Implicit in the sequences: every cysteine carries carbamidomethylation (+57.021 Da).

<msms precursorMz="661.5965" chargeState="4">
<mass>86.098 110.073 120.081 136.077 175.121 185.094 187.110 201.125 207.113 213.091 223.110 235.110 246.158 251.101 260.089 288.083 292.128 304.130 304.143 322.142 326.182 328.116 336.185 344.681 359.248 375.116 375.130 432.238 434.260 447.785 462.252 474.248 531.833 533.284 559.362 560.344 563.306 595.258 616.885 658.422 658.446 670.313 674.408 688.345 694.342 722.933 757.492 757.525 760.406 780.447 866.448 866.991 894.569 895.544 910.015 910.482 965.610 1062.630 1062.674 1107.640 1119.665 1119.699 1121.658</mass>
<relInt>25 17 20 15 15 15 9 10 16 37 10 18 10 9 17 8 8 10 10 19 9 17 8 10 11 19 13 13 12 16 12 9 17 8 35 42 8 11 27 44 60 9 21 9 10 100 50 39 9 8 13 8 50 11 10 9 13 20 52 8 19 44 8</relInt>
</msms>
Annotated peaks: [(175.12, "y1 +R"), (246.16, "y2 +A"), (359.25, "y3 +I"), (559.36, "y5 +TV"), (658.42, "y6 +V"), (757.49, "y7 +V"), (894.57, "y8 +H"), (447.79, "y8^2"), (965.61, "y9 +A"), (1062.63, "y10 +P"), (531.83, "y10^2"), (1119.67, "y11 +G"), (560.34, "y11^2"), (616.89, "y12^2 +L"), (674.41, "y13^2 +D"), (722.93, "y14^2 +P"), (780.45, "y15^2 +D"), (866.45, "y17^2 +GD"), (187.11, "b2 +VS"), (260.09, "internal SGD"), (304.13, "internal SFS-18"), (322.14, "internal SFS"), (328.12, "internal DDP"), (375.12, "internal SGDD"), (86.10, "imm. L/I"), (110.07, "imm. H"), (120.08, "imm. F"), (136.08, "imm. Y")]
Plausible peptides:
  VSFSYAGLSGDDPDLGPAHVVTVIAR (prob. 90%)
Modifications: none
Molecular formula: C118H183N31O38
Calculated mass: 2642.3340 Da
Explained intensity: 56%
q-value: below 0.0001
Taxon: Homo sapiens
Stretches of unproven order: V1-S2, F3-S9, G10-D11, T22-V23

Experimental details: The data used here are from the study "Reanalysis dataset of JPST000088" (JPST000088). The sample was obtained from Homo sapiens. The proteins underwent trypsin digestion. What were the spectra measured on? TripleTOF 5600.